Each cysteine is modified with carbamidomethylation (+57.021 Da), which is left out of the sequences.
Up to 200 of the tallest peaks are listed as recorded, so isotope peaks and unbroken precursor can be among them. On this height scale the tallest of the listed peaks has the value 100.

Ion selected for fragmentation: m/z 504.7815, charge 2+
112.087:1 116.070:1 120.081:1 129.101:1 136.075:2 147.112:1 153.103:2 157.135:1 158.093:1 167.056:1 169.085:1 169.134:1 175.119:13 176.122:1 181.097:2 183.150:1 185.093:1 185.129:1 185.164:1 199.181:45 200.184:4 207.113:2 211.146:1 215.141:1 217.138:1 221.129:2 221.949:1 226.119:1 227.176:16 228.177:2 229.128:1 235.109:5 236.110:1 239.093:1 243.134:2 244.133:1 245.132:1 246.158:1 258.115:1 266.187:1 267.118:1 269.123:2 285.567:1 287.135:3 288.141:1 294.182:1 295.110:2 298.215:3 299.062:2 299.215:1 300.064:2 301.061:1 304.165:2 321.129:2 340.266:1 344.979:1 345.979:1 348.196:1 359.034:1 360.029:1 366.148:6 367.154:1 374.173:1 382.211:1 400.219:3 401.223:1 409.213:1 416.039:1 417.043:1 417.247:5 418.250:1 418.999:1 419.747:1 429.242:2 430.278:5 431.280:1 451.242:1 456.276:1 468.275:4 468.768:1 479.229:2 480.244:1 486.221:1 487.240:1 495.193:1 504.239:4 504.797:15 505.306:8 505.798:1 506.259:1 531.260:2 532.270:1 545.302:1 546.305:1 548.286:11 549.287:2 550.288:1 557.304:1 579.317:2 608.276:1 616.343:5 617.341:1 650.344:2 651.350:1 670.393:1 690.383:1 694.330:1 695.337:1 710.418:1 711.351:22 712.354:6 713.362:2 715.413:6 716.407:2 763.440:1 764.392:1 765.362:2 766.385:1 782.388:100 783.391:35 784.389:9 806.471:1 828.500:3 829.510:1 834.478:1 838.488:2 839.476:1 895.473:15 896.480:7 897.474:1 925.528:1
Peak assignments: immonium R-NH3 = 112.087, immonium Y = 136.075, internal IA-CO = 157.135, y1-NH3 = 158.093, y1 = 175.119, y1 M+1 = 176.122, internal IA = 185.129, a2 = 199.181, a2 M+1 = 200.184, internal AY-CO = 207.113, internal IE-CO = 215.141, internal MI-CO = 217.138, b2 = 227.176, b2 M+1 = 228.177, internal AY = 235.109, internal AY M+1 = 236.110, internal IE = 243.134, internal MI = 245.132, internal YM-CO = 267.118, y2-NH3 = 287.135, y2-NH3 M+1 = 288.141, internal YM = 295.110, b3 = 298.215, y2 = 304.165, internal AYM = 366.148, internal AYM M+1 = 367.154, internal MIE = 374.173, y3-NH3 = 400.219, y3-NH3 M+1 = 401.223, y3 = 417.247, y3 M+1 = 418.250, y4-NH3 = 531.260, y4 = 548.286, y4 M+1 = 549.287, y4 M+2 = 550.288, y5-NH3 = 694.330, y5-NH3 M+1 = 695.337, y5 = 711.351, y5 M+1 = 712.354, y5 M+2 = 713.362, y6-NH3 = 765.362, y6 = 782.388, y6 M+1 = 783.391, y6 M+2 = 784.389, y7 = 895.473, y7 M+1 = 896.480
Possible peptides: {"IIAYMIER": 0.99}
Modifications: none
Formula: C46H77N11O12S
Calculated mass: 1007.5474 Da
Explained intensity: 74%
Backbone bonds with an ion: 7 of 7
Measured neutral mass: 1007.548 Da

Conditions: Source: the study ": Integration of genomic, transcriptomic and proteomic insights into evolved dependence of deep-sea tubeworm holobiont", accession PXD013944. Protein cleavage by trypsin. Acquisition instrument: LTQ Orbitrap.